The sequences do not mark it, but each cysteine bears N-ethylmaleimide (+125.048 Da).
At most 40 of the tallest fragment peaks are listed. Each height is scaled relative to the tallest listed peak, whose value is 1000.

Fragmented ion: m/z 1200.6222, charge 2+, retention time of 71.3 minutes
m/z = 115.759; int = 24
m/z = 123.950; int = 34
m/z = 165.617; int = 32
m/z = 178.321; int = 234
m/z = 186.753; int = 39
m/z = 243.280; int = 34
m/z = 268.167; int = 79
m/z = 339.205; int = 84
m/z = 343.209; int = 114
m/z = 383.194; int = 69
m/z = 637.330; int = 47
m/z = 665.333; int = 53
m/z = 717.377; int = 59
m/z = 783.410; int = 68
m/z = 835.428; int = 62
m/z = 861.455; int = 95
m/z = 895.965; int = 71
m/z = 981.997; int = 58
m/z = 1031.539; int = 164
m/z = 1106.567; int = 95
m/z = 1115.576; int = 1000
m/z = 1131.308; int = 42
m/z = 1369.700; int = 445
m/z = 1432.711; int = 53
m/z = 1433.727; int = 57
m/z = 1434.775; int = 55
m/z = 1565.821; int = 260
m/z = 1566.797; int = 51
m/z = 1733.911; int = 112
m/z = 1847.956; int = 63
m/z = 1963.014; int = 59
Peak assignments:
343.209 y3
1369.700 y13
1565.821 y15
783.410 y15++
1733.911 y17
895.965 y18++
1847.956 y19
981.997 y20++
1115.576 y23++
268.167 b3
339.205 b4
835.428 b10
1106.567 y23-H2O++
383.194 int. PAVN[Deamidated]
Call: AVPAVN[Deamidated]GGPAPVPSEAEEVLATPAR
Match confidence: 90%
Mods: deamidation on N6; Molecular formula: C105H170N28O36; Monoisotopic mass: 2399.2333 Da; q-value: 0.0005; Taxon: Rhodotorula toruloides; Neutral mass: 2399.230 Da; Stretches of unproven order: A1-V2, P9-A10, P11-V12, P13-T22, P23-R25

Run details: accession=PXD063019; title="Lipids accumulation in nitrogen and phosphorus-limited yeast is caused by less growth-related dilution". The study's record names Yarrowia lipolytica and Rhodotorula toruloides. Experimental condition: strain: IFO0880; material: cells; method: label-free data-dependent acquisition, Orbitrap Fusion Lumos. The proteins were cleaved with trypsin. Method used for fragmentation: HCD.